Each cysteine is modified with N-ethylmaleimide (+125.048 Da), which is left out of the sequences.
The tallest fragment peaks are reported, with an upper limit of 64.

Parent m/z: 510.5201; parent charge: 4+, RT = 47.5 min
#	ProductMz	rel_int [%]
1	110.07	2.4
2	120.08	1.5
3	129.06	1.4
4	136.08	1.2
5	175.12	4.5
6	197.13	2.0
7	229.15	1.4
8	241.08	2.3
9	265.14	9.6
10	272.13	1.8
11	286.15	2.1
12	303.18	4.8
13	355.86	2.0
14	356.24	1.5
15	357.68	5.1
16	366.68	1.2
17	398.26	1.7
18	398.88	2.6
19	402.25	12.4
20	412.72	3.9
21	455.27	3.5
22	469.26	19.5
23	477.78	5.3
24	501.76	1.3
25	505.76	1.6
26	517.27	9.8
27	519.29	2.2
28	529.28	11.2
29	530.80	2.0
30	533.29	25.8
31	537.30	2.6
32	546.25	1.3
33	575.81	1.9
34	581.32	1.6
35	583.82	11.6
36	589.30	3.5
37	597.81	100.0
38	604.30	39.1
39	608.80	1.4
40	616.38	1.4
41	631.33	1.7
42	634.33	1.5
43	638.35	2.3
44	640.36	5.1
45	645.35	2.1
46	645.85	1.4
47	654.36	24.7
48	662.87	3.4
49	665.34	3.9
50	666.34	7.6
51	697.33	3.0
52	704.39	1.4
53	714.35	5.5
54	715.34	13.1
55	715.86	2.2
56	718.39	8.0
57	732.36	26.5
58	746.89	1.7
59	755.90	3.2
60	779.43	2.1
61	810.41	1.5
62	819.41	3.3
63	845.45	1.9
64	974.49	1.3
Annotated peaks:
175.12  y1 +R
303.18  y2 +Q
402.25  y3 +V
517.27  y4 +D
604.30  y5 +S
732.36  y6 +Q
366.68  y6^2
845.45  y7 +L
974.49  y8 +E
755.90  y13^2
529.28  b4
265.14  b4^2
412.72  b7^2 +PPT
469.26  b8^2 +L
533.29  b9^2 +Q
355.86  b9^3
597.81  b10^2 +E
398.88  b10^3
654.36  b11^2 +L
718.39  b12^2 +Q
819.41  b14^2 +SD
286.15  y2-NH3
714.35  y6-H2O
715.34  y6-NH3
357.68  y6-H2O^2
746.89  y13-H2O^2
589.30  b10-NH3^2
645.35  b11-H2O^2
645.85  b11-NH3^2
810.41  b14-H2O^2
272.13  int. RD
537.30  int. PPTLQ
666.34  int. PPTLQE
Suggested sequence: TRRDPPTLQELQSDVQR
Confidence: very high, 99%
Could also be: none in contention
Calculated monoisotopic mass: 2038.0556 Da | Error: -2.1 ppm | Share of listed intensity explained: 82% | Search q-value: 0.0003 | From protein: RHTO0S13e04544g1_1 (RHTO0S_13e04544g, A0A061BCA6) | Residues: 75-91 | Taxon: Rhodotorula toruloides | Order not shown by the fragments: T1-D4, P5-T7

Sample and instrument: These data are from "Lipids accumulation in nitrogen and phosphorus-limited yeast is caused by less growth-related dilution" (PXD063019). Organisms in this study: Yarrowia lipolytica and Rhodotorula toruloides. Experimental condition: strain: IFO0880; material: cells; method: label-free data-dependent acquisition, Orbitrap Fusion Lumos. The proteins were cleaved with trypsin. How were the ions fragmented? By HCD.